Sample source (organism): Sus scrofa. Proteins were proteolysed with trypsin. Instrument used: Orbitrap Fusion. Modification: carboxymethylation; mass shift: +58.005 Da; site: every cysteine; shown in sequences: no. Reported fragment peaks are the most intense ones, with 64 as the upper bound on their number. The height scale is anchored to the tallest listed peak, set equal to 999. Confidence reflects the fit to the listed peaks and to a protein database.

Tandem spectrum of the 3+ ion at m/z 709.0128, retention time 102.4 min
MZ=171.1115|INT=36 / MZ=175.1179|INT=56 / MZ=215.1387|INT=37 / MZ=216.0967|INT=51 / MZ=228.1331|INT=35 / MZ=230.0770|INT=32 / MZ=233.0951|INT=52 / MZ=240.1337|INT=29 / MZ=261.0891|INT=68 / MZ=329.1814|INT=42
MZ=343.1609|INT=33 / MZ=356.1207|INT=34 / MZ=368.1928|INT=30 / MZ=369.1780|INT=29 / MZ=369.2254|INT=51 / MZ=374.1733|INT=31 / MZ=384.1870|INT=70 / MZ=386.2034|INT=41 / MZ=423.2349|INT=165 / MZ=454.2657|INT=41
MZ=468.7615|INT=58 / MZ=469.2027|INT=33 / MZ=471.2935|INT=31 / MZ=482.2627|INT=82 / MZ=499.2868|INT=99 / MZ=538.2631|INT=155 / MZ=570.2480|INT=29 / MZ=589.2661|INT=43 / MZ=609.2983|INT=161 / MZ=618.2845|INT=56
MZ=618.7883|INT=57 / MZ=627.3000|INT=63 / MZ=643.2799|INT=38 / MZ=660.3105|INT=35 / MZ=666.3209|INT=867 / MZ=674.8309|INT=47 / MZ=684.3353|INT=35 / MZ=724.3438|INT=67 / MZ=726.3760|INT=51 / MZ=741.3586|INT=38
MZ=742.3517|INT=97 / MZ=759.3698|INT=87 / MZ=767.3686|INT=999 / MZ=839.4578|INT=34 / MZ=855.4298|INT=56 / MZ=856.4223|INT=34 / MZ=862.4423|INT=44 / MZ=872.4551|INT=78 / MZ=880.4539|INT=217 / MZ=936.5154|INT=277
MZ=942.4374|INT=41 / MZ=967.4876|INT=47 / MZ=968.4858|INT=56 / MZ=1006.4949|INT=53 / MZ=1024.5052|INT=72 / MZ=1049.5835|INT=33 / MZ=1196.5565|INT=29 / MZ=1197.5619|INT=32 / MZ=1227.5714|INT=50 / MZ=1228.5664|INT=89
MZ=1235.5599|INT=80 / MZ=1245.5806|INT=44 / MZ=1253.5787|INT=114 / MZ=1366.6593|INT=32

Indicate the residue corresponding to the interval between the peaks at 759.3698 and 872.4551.
The gap is 113.0853, which matches leucine or isoleucine (L/I), residue mass 113.0841.

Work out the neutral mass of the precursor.
2124.017 Da, where the mass equals 3 times (m/z − 1.00728).

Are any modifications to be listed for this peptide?
No modification to report.

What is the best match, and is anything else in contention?
GITNLCVIGGDGSLTGADTFR
Chance of being right: 0.99
Could also be: none

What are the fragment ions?
y1 = 175.1179 | y3 = 423.2349 | y4 = 538.2631 | y5 = 609.2983 | y6 = 666.3209 | y7 = 767.3686 | y7^2 = 384.1870 | y8 = 880.4539 | y9 = 967.4876 | y10 = 1024.5052 | y12 = 1196.5565 | y13 = 1253.5787 | y14 = 1366.6593 | b2 = 171.1115 | b4 = 386.2034 | b5 = 499.2868 | b7 = 759.3698 | b8 = 872.4551 | b13 = 1245.5806 | y8-H2O = 862.4423 | y10-H2O = 1006.4949 | y13-H2O = 1235.5599 | y13-H2O^2 = 618.2845 | y14-H2O^2 = 674.8309 | b4-H2O = 368.1928 | b4-NH3 = 369.1780 | b5-NH3 = 482.2627 | b6-NH3 = 643.2799 | b7-H2O = 741.3586 | b7-NH3 = 742.3517 | b8-NH3 = 855.4298 | b10-H2O = 968.4858 | b13-H2O = 1227.5714 | a5 = 471.2935 | int(IT) = 215.1387 | int(TN) = 216.0967 | int(NL) = 228.1331 | int(GGD) = 230.0770 | int(CV-CO) = 233.0951 | int(CV) = 261.0891 | int(ITN) = 329.1814 | int(IGGD) = 343.1609 | int(LCV) = 374.1733 | y13-H2O^2 M+1 = 618.7883 | y12 M+1 = 1197.5619

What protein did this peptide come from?
ATP-dependent 6-phosphofructokinase, muscle type (PFKM, Q2HYU2), residues 109 to 129 (other genes whose proteins hold it: 3).